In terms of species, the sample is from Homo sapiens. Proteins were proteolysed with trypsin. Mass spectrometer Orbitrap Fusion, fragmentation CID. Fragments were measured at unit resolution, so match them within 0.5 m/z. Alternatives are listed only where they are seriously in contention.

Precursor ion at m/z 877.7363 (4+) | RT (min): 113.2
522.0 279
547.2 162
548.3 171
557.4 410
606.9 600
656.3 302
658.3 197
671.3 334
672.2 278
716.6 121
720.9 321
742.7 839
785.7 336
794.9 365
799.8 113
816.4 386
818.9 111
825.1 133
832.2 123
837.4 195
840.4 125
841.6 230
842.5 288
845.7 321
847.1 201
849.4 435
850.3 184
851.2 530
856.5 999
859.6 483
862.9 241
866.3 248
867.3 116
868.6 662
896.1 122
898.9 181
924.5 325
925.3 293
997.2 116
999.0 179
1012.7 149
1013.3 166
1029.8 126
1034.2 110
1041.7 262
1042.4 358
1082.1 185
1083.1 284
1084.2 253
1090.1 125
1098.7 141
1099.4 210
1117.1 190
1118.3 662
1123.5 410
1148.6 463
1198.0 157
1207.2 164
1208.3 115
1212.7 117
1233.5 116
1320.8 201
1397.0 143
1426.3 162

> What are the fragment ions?
* 522.0 = b5++
* 557.4 = b6++
* 606.9 = b7++
* 656.3 = b8++
* 658.3 = y5+
* 716.6 = b2+
* 720.9 = b9++
* 742.7 = y10++
* 785.7 = b10++ or a3+
* 794.9 = b15+++
* 849.4 = b11++
* 856.5 = y12++
* 868.6 = y7+
* 898.9 = b12++
* 1013.3 = b14++
* 1099.4 = y16++
* 1148.6 = y17++
* 1212.7 = b7+
* 1320.8 = b17++
* 1397.0 = y22++
* 1426.3 = b19++

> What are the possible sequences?
* [TMT6plex]-K[TMT6plex]EPTQAVVEEQVLDK[TMT6plex]EEPLPEEQR, probability 0.99

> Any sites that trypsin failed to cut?
The missed-cleavage count is 2, with no cut after K1 and K15.